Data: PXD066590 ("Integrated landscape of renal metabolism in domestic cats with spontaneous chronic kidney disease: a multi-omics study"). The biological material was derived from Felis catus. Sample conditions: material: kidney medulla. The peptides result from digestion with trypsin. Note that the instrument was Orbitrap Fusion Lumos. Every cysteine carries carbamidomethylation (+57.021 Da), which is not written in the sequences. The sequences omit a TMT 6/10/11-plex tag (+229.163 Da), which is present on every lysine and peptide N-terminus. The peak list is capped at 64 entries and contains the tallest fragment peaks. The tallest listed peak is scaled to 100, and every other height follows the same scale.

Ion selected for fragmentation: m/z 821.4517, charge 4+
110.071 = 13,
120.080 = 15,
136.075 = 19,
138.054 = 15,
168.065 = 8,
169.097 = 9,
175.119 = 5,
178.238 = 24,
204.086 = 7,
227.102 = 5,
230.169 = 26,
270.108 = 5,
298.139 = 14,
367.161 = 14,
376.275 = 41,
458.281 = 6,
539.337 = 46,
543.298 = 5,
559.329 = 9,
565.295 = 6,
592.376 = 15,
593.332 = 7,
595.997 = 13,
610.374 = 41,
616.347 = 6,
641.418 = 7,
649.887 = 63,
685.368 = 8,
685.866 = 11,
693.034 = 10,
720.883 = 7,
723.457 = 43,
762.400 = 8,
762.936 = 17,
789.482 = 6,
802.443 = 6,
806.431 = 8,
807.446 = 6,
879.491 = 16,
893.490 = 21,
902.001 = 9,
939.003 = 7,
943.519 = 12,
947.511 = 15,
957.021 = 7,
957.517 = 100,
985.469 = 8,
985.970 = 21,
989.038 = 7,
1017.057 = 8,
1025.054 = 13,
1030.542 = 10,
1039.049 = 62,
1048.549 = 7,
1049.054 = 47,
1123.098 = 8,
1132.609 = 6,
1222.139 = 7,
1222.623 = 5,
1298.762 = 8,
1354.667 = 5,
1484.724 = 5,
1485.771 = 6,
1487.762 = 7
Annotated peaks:
376.275	y1 +K
539.337	y2 +Y
610.374	y3 +A
723.457	y4 +L
458.281	b2 +DI
559.329	b3 +T
616.347	b4 +G
592.376	b7(2+) +PLK
1298.762	b8 +D
649.887	b8(2+)
762.936	b10(2+) +PE
893.490	b12(2+) +NF
957.517	b13(2+) +Q
1039.049	b14(2+) +Y
1123.098	b16(2+) +PA
1030.542	b14-NH3(2+)
1222.623	b18-NH3(2+)
169.097	internal-PA
227.102	internal-PE
298.139	internal-PAE
120.080	immonium F
136.075	immonium Y
230.169	whole tag
Leading candidate: DITGPLKDPENFQYPAESVLAYK
Confidence in the match: 0.99
Mods: only the fixed ones | Formula: C143[13C]12H239N30[15N]3O44 | Calculated monoisotopic mass: 3281.7792 Da | Error: -0.5 ppm | Protein match: NAD(P)H dehydrogenase [quinone] 1 (NQO1, A0ABI7WB18) | Neutral mass: 3281.778 Da